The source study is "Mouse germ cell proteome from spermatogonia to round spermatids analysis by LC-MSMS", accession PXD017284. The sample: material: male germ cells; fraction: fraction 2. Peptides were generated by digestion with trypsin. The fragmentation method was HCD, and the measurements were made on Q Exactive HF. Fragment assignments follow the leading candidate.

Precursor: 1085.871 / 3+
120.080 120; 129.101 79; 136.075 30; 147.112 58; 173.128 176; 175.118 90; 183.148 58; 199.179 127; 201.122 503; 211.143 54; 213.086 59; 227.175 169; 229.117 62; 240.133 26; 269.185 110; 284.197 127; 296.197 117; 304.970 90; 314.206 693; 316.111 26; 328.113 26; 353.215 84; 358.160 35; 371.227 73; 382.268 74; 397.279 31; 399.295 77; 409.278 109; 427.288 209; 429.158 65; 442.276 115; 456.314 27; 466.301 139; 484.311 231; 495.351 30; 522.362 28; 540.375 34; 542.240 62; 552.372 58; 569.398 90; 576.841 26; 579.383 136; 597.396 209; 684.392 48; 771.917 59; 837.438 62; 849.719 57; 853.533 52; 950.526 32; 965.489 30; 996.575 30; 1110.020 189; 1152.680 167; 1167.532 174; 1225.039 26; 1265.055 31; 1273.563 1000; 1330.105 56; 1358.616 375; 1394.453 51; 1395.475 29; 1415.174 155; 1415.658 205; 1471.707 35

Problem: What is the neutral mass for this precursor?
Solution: (m/z − 1.00728) × 3 = 3254.591 Da.

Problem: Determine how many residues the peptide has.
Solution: 29 residues.

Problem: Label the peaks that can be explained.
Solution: 175.118 [y1 +R] | 442.276 [y4 +PLG] | 853.533 [y8] | 1152.680 [y11 +AVE] | 576.841 [y11(2+)] | 771.917 [y14(2+) +FQD] | 965.489 [y17(2+) +EEE] | 1110.020 [y19(2+) +C(cam)E] | 1167.532 [y20(2+) +D] | 1225.039 [y21(2+) +D] | 1273.563 [y22(2+) +P] | 1330.105 [y23(2+) +I] | 1358.616 [y24(2+) +G] | 1415.174 [y25(2+) +L] | 1471.707 [y26(2+) +I] | 201.122 [b2 +SL] | 314.206 [b3 +L] | 427.288 [b4 +I] | 540.375 [b5 +L] | 597.396 [b6 +G] | 1265.055 [y22-NH3(2+)] | 296.197 [b3-H2O] | 409.278 [b4-H2O] | 522.362 [b5-H2O] | 579.383 [b6-H2O] | 173.128 [a2] | 399.295 [a4] | 569.398 [a6] | 183.148 [internal-IP-CO] | 199.179 [internal-LL-CO] | 211.143 [internal-IP] | 213.086 [internal-PD] | 227.175 [internal-LL] | 229.117 [internal-VE] | 284.197 [internal-ILG] | 328.113 [internal-PDD] | 397.279 [internal-LILG] | 120.080 [imm. F]

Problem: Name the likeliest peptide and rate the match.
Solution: SLLILGIPDDC(cam)EEEEFQDAVEAALRPLGR [0.99]

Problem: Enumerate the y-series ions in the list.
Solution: y1, y4, y8, y11, y14, y17, y19, y20, y21, y22, y23, y24, y25 and y26.